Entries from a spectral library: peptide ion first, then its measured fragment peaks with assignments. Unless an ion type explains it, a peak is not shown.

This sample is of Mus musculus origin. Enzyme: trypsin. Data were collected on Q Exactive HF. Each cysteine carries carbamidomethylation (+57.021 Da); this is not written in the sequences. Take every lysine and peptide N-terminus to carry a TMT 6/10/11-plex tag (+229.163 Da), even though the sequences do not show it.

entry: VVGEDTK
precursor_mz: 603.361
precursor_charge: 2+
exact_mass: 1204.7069
peak_list:
  230.1702: 100  # intact tag
  301.2436: 17  # a1
  329.2386: 19  # b1
  376.2756: 24  # y1
  400.3116: 2  # a2
  428.3076: 6  # b2
  477.3233: 20  # y2
  485.3278: 4  # b3
  586.3760: 2  # a4
  592.3499: 5  # y3
  614.3710: 3  # b4
  729.3976: 10  # b5
  778.4146: 9  # y5
  802.4508: 2  # a6
  830.4482: 1  # b6
  877.4828: 6  # y6
Reliability: 99%

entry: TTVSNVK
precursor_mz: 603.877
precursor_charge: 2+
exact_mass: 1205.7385
peak_list:
  230.1703: 100  # intact tag
  303.2227: 5  # a1
  331.2178: 11  # b1
  376.2757: 34  # y1
  404.2702: 2  # a2
  414.2545: 4  # b2-H2O
  432.2657: 11  # b2
  475.3444: 8  # y2
  503.3395: 6  # a3
  531.3340: 10  # b3
  589.3870: 4  # y3
  618.3654: 9  # b4
  659.3896: 2  # y4-NH3
  676.4186: 11  # y4
  732.4086: 13  # b5
  775.4867: 4  # y5
  803.4824: 4  # a6
  831.4769: 4  # b6
  876.5355: 4  # y6
Reliability: 99%

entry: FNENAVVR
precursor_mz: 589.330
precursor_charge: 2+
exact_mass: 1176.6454
peak_list:
  120.0810: 6  # Imm-F
  158.0927: 3  # y1-NH3
  175.1190: 18  # y1
  230.1702: 100  # intact tag
  257.1609: 3  # y2-NH3
  377.2383: 3  # b1
  491.2808: 3  # b2
  558.3353: 3  # y5
  620.3242: 6  # b3
  734.3669: 12  # b4
  777.4092: 4  # a5
  805.4042: 10  # b5
  904.4718: 3  # b6
Reliability: 99%

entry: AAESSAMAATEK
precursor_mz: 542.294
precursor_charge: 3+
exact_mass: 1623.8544
peak_list:
  145.0972: 6  # int AT-CO
  173.0921: 6  # int AT
  175.0900: 7  # int AM-CO
  203.0850: 5  # int AM
  230.1702: 100  # intact tag
  244.1573: 4  # y2-H2O(2+)
  273.2122: 5  # a1
  301.2070: 14  # b1
  344.2492: 4  # a2
  372.2442: 25  # b2
  376.2755: 80  # y1
  473.2923: 5  # a3
  487.3075: 10  # y2-H2O
  501.2869: 32  # b3
  505.3182: 46  # y2
  570.3082: 9  # b4-H2O
  588.3190: 26  # b4
  606.3659: 37  # y3
  647.3562: 17  # a5
  657.3404: 50  # b5-H2O
  659.3925: 9  # y4-H2O
  675.3509: 64  # b5
  677.4027: 17  # y4
  718.3932: 24  # a6
  728.3775: 20  # b6-H2O
  730.4283: 5  # y5-H2O
  746.3879: 87  # b6
  748.4405: 9  # y5
  877.4291: 12  # b7
Reliability: 99%

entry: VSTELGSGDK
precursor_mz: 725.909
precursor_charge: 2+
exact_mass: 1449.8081
peak_list:
  230.1702: 100  # intact tag
  301.2436: 17  # a1
  329.2383: 17  # b1
  376.2756: 33  # y1
  388.2748: 1  # a2
  416.2704: 8  # b2
  473.2915: 2  # y2-H2O
  489.3232: 4  # a3
  491.3027: 3  # y2
  517.3179: 7  # b3
  548.3239: 5  # y3
  618.3662: 9  # a4
  628.3513: 2  # b4-H2O
  635.3563: 4  # y4
  646.3607: 24  # b4
  692.3784: 11  # y5
  716.9075: 1  # parent-H2O(2+)
  731.4486: 1  # a5
  759.4438: 3  # b5
  805.4622: 8  # y6
  816.4655: 4  # b6
  903.4996: 1  # b7
  934.5046: 4  # y7
  1075.5465: 7  # b9
  1122.5839: 8  # y9
Reliability: 99%